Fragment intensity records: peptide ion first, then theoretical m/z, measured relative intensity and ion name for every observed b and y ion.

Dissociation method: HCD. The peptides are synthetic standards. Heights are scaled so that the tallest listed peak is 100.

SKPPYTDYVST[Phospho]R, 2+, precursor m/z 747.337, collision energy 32
175.119 -> 13.0 (y1)
216.134 -> 21.0 (b2)
313.187 -> 4.0 (b3)
639.774 -> 100.0 (y10 2+)
705.297 -> 5.0 (y5)
820.324 -> 4.0 (y6)
921.371 -> 4.0 (y7)
1278.540 -> 15.0 (y10)

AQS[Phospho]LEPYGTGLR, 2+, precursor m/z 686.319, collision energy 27
175.119 -> 3.0 (y1)
200.103 -> 12.0 (b2)
345.224 -> 3.0 (y3)
367.101 -> 4.0 (b3)
382.208 -> 24.0 (y7 2+)
446.272 -> 1.0 (y4)
503.294 -> 7.0 (y5)
609.228 -> 8.0 (b5)
650.800 -> 2.0 (y11 2+)
666.357 -> 3.0 (y6)
763.410 -> 100.0 (y7)
892.452 -> 25.0 (y8)
1005.536 -> 11.0 (y9)
1172.535 -> 11.0 (y10)

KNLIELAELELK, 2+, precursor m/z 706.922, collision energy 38
147.113 -> 95.8 (y1)
260.197 -> 100.0 (y2)
356.229 -> 72.9 (b3)
389.239 -> 41.7 (y3)
391.742 -> 4.2 (b7 2+)
469.313 -> 25.0 (b4)
502.324 -> 41.7 (y4)
598.356 -> 22.9 (b5)
631.366 -> 22.9 (y5)
702.403 -> 31.3 (y6)
711.440 -> 22.9 (b6)
782.477 -> 31.3 (b7)
815.487 -> 25.0 (y7)
911.520 -> 58.3 (b8)
944.530 -> 39.6 (y8)
1024.604 -> 18.8 (b9)
1057.614 -> 20.8 (y9)
1153.646 -> 12.5 (b10)
1170.698 -> 10.4 (y10)
1284.741 -> 8.3 (y11)

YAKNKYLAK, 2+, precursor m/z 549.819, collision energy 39
147.113 -> 100.0 (y1)
218.150 -> 48.0 (y2)
235.108 -> 15.0 (b2)
331.234 -> 15.0 (y3)
432.769 -> 11.0 (y7 2+)
468.287 -> 11.0 (y8 2+)
477.246 -> 11.0 (b4)
494.297 -> 28.0 (y4)
605.341 -> 13.0 (b5)
622.392 -> 11.0 (y5)
736.435 -> 38.0 (y6)
864.530 -> 18.0 (y7)
935.567 -> 17.0 (y8)

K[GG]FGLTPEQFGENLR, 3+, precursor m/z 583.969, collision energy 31
175.119 -> 8.0 (y1)
288.203 -> 3.0 (y2)
368.193 -> 10.0 (y6 2+)
379.713 -> 2.0 (b6 2+)
390.214 -> 8.0 (b2)
402.246 -> 12.0 (y3)
432.222 -> 3.0 (y7 2+)
444.235 -> 4.0 (b7 2+)
447.235 -> 4.0 (b3)
508.264 -> 4.0 (b8 2+)
531.289 -> 12.0 (y4)
545.270 -> 24.0 (y9 2+)
560.319 -> 16.0 (b4)
581.798 -> 3.0 (b9 2+)
588.310 -> 100.0 (y5)
595.794 -> 5.0 (y10 2+)
661.367 -> 74.0 (b5)
735.378 -> 89.0 (y6)
758.420 -> 2.0 (b6)
863.437 -> 38.0 (y7)
887.462 -> 19.0 (b7)
992.480 -> 9.0 (y8)
1015.521 -> 14.0 (b8)
1089.532 -> 5.0 (y9)